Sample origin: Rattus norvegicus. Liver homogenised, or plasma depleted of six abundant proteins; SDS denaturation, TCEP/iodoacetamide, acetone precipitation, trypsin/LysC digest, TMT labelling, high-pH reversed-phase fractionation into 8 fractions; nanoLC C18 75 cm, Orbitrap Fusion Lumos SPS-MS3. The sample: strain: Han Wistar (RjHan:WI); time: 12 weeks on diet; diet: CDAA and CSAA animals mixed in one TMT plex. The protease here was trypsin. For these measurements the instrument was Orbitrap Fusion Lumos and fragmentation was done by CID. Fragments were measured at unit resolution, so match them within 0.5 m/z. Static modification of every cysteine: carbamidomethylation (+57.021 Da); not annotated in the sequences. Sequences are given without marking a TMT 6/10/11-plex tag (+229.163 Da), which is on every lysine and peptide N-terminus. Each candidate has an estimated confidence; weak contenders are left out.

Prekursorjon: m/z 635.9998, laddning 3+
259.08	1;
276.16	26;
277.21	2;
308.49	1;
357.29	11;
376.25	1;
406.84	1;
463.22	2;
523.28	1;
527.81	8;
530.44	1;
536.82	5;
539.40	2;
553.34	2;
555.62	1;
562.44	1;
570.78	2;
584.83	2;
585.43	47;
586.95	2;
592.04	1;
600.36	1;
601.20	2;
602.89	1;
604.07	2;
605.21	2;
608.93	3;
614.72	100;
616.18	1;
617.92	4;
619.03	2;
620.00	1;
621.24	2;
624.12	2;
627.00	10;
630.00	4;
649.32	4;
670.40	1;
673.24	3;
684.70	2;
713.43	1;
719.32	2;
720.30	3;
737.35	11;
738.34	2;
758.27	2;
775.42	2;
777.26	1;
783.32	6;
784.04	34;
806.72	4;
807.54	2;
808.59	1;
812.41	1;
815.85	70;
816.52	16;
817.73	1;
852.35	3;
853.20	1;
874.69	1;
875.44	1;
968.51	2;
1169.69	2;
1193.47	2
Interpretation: IRVDVLEN(deam)QAM(ox)DTR
Chance of being right: 99%
Calculated mass: 1904.9829 Da
Error: -2.8 ppm
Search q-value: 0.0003
Measured neutral mass: 1904.978 Da
Residues the ladder does not order: I1-D4, V5-E7, A10-D12, T13-R14
Matched peaks: y2 = 276.16 | y6 = 737.35 | y7 = 852.35 | y10 = 1193.47 | b4++ = 357.29 | b7++ = 527.81 | b8++ = 585.43 | b9++ = 649.32 | b12++ = 815.85 | y6-NH3 = 720.30 | prec-H2O+++ = 630.00 | y6 isotope = 738.34 | y7 isotope = 853.20